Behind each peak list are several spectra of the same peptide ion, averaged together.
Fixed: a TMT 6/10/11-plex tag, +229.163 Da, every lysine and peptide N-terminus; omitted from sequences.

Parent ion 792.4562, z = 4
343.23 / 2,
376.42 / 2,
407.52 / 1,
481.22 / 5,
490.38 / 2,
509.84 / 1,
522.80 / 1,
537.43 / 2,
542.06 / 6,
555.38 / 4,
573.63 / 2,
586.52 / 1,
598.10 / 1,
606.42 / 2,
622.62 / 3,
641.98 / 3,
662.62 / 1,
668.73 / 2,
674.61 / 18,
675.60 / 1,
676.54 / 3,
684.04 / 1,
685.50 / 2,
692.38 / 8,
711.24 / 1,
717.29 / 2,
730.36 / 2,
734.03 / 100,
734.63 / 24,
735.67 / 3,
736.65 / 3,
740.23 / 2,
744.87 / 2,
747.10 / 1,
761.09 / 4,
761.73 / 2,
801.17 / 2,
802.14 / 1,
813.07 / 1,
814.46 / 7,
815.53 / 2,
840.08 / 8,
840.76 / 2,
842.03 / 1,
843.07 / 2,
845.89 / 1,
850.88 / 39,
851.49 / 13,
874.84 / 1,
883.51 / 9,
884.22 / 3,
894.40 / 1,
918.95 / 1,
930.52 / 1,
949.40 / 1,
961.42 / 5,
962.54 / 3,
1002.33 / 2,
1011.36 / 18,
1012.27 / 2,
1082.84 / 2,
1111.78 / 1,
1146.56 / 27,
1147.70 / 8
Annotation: y8(2+) at 542.06; y9(2+) at 606.42; y12(2+) at 734.03; y14(2+) at 840.08; y15(2+) at 883.51; y18(2+) at 1011.36; y18(3+) at 674.61; b2 at 490.38; b5 at 814.46; b6 at 961.42; b8 at 1146.56; b14(2+) at 850.88; b5 isotope at 815.53; b8 isotope at 1147.70
Peptide matches: {"LFPNLFGQPSASLVPSAEPAATRPLK": "99%"}
Modified residues: only the fixed ones
Molecular formula: C141[13C]8H238N34[15N]2O39
Intensity explained: 65%
Order not shown by the fragments: L1-F2, P3-L5, G7-Q8, P9-A11, L13-V14, P15-A17, P19-K26

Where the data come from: In terms of species, the sample is from Zea mays. Acquired with CID fragmentation. Fragment masses are of low resolution, good to about 0.5 m/z.